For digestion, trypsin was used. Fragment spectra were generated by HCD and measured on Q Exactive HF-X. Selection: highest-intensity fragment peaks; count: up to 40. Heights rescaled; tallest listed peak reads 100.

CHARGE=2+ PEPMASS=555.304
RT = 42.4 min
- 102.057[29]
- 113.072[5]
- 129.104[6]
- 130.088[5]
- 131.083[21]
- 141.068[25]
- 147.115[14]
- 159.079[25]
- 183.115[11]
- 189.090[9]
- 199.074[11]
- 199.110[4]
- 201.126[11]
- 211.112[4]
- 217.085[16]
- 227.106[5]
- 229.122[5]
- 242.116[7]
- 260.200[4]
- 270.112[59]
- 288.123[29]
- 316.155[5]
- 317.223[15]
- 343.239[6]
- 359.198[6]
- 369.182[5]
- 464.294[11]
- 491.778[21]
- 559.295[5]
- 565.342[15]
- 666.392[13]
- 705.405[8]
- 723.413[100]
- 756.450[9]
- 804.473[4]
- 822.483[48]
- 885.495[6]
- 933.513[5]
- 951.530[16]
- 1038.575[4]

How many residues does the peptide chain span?
11 amino acid residues.

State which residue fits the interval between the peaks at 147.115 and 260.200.
Delta = 113.085; match: leucine or isoleucine (L/I) (residue mass 113.084).

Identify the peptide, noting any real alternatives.
ASEVGTTFGIK (prob. 99%)

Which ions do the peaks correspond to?
723.413 [y7], 270.112 [b3-H2O], 822.483 [y8], 288.123 [b3], 102.057 [immonium E], 159.079 [b2], 141.068 [b2-H2O], 131.083 [a2], 217.085 [int SE], 951.530 [y9], 317.223 [y3], 565.342 [y5], 147.115 [y1], 666.392 [y6], 464.294 [y4], 199.074 [int SE-H2O], 201.126 [int EV-CO], 189.090 [int SE-CO], 705.405 [y7-H2O], 129.104 [y1-H2O], 359.198 [int VGTT], 130.088 [y1-NH3], 933.513 [y9-H2O], 369.182 [b4-H2O], 316.155 [int SEV], 229.122 [int EV], 804.473 [y8-H2O], 211.112 [int EV-H2O], 260.200 [y2]

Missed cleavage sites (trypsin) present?
No, none.

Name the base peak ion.
The annotation at m/z 723.413 is y7, which stands for the last 7 residues (GTTFGIK), charge 1+.

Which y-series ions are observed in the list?
y1, y2, y3, y4, y5, y6, y7, y8 and y9.

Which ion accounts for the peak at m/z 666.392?
That's y6 at m/z 666.392, in other words the last 6 residues (TTFGIK), charge 1+.